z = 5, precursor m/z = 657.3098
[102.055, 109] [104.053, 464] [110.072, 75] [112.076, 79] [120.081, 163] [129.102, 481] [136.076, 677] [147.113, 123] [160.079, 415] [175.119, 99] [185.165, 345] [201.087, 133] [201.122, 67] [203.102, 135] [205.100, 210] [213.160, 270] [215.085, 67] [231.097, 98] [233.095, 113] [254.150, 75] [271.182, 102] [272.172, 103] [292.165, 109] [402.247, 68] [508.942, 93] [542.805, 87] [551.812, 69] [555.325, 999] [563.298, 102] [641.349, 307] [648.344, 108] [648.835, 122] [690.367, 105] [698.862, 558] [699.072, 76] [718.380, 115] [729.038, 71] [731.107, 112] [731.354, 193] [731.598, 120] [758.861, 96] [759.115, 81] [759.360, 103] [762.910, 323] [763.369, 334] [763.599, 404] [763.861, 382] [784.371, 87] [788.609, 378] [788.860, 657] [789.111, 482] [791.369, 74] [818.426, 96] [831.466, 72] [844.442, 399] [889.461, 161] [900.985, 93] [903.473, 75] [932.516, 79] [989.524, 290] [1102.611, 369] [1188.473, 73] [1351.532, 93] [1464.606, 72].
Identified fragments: 175.119: y1 | 272.172: y2 | 271.182: y4++ | 555.325: y9++ | 641.349: y11++ | 698.862: y12++ | 762.910: y13++ | 508.942: y13+++ | 844.442: y14++ | 563.298: y14+++ | 900.985: y15++ | 233.095: b2 | 215.085: b2-H2O | 205.100: a2 | 102.055: immonium E | 104.053: immonium M | 136.076: immonium Y
Assignment: MTEEEC[+57.0215]RGYYYIYKDGDPTQIELRPR 0.90
Chemical formula: C143H216N38O47S2
Calculated monoisotopic mass: 3281.5121 Da
Error: +0.1 ppm
Intensity explained: 37%
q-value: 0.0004
From protein: Voltage-dependent L-type calcium channel subunit alpha-1S (Cacna1s, Q02789)
Protein's organism: Mus musculus
Observed mass: 3281.513 Da
Order not fixed by the main ion series: M1-T2, E3-Y11, G16-D17, P18-E22, L23-R24

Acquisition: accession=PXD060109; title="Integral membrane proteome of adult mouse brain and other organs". The analysed material came from Mus musculus. Sample details: genotype: wild type; material: skeletal muscle; extract: integral membrane fraction (carbonate-extracted); time: adult. Digestion enzyme: trypsin.